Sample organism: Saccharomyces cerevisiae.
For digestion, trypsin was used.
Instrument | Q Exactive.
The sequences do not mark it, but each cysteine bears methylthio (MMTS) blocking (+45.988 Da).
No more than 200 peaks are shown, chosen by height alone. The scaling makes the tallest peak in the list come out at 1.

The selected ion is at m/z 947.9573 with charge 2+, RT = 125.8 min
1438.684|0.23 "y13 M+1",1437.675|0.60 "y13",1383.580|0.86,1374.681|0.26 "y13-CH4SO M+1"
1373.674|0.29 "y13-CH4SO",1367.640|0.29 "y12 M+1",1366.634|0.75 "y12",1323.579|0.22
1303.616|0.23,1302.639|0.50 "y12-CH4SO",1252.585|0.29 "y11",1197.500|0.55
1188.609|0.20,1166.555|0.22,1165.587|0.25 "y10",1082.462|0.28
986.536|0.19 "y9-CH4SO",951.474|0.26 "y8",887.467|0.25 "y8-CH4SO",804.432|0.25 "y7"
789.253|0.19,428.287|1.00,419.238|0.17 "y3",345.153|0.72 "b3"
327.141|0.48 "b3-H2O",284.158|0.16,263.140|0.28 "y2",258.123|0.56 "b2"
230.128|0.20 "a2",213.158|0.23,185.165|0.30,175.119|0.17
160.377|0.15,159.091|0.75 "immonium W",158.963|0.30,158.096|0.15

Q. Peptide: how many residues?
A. Number of residues: 17.

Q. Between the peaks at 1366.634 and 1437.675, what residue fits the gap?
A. The residue matching the gap of 71.041 is alanine (A), residue mass 71.037.

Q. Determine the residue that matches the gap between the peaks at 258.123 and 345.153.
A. Delta = 87.030; match: serine (S) (residue mass 87.032).

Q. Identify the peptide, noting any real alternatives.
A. WASLANSDVM[Oxidation]SNIARPF
Reliability: 99%

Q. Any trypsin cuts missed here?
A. Zero missed sites.

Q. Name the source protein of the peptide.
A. Elongation factor 1-gamma 2 (TEF4, P36008), residues 96 to 112.

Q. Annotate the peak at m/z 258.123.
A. m/z 258.123 represents b2, namely the first 2 residues (WA), charge 1+.

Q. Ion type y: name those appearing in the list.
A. y2, y3, y7, y8, y10, y11, y12 and y13.